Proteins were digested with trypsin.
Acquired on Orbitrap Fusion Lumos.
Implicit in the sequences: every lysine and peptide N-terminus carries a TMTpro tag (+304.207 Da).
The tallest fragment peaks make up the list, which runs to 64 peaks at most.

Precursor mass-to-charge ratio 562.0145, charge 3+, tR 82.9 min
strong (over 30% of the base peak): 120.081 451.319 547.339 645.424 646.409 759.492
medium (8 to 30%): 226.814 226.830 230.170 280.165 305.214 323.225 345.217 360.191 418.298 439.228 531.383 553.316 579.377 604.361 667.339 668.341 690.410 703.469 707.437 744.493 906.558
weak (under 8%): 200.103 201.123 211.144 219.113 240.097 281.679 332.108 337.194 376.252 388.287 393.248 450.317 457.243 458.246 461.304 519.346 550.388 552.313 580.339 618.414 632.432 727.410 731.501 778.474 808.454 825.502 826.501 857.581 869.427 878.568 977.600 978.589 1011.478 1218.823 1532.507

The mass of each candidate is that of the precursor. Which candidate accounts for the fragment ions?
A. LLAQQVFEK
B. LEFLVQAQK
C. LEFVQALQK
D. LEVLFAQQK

Option D, LEVLFAQQK. Matched fragment ions of the b and y series: 4 for A, 6 for B, 4 for C and 10 for D.

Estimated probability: 99%
Fragment annotation:
| m/z | ion |
|---|---|
| 120.081 | immonium F |
| 200.103 | internal AQ |
| 219.113 | internal FA |
| 281.679 | y2-NH3++ |
| 305.214 | cleaved tag |
| 418.298 | b1+ |
| 451.319 | y1+ |
| 519.346 | a2+ |
| 547.339 | b2+ |
| 579.377 | y2+ |
| 618.414 | a3+ |
| 646.409 | b3+ |
| 690.410 | y3-NH3+ |
| 707.437 | y3+ |
| 731.501 | a4+ |
| 759.492 | b4+ |
| 778.474 | y4+ |
| 878.568 | a5+ |
| 906.558 | b5+ |
| 977.600 | b6+ |